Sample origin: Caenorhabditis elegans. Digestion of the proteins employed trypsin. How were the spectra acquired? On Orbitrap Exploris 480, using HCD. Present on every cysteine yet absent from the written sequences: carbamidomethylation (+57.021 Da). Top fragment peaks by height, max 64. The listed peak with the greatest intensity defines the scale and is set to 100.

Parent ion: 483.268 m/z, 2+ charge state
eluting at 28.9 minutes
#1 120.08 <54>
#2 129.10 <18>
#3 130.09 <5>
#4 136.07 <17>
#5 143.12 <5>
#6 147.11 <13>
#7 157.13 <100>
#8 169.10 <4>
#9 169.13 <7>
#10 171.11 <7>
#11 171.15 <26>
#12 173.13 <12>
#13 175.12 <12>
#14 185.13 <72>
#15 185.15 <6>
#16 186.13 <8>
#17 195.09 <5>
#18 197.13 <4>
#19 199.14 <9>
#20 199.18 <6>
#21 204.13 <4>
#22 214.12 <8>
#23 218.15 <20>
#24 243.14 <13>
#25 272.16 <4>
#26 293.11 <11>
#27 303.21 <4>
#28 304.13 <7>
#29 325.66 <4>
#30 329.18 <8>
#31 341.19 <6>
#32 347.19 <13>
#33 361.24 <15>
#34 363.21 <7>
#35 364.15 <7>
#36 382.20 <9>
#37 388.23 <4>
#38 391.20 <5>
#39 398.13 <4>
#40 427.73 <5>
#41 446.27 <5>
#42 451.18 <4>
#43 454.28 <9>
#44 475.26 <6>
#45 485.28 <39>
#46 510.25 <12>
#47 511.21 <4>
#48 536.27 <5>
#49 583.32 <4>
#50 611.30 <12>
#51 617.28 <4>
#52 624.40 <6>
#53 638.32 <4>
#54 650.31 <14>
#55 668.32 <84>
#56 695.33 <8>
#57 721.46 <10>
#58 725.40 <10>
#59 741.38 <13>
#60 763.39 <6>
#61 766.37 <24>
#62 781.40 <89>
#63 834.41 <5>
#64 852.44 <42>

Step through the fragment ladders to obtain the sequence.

A precursor at m/z 483.268 with charge 2+ means a neutral mass of 964.521 Da.

y series from the C-terminal end, starting value H2O + H+ (19.018):
y1 147.11: +128.09 = K
y2 218.15: +71.04 = A
y3 347.19: +129.04 = E
y4 510.25: +163.06 = Y
y5 611.30: +101.05 = T
y6 668.32: +57.02 = G
y7 781.40: +113.08 = L/I
y8 852.44: +71.04 = A
Delta (MH+ - last y): 113.09 = L/I

Spectrum assigned to LALGTYEAK (calc. 964.523 Da). The ladders do not distinguish L from I.

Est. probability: 99%
Fragment matches: a2 at 157.13 | y7 at 781.40 | y6 at 668.32 | b2 at 185.13 | y8 at 852.44 | y2 at 218.15 | y1-H2O at 129.10 | imm Y at 136.07 | y6-H2O at 650.31 | y1 at 147.11 | y3 at 347.19 | y4 at 510.25 | y5 at 611.30 | int(YE) at 293.11 | y7-H2O++ at 382.20 | y3-H2O at 329.18 | int(LG) at 171.11 | int(YEA) at 364.15 | y7-H2O at 763.39 | int(LG-CO) at 143.12 | y1-NH3 at 130.09 | y7++ at 391.20 | int(GTYE) at 451.18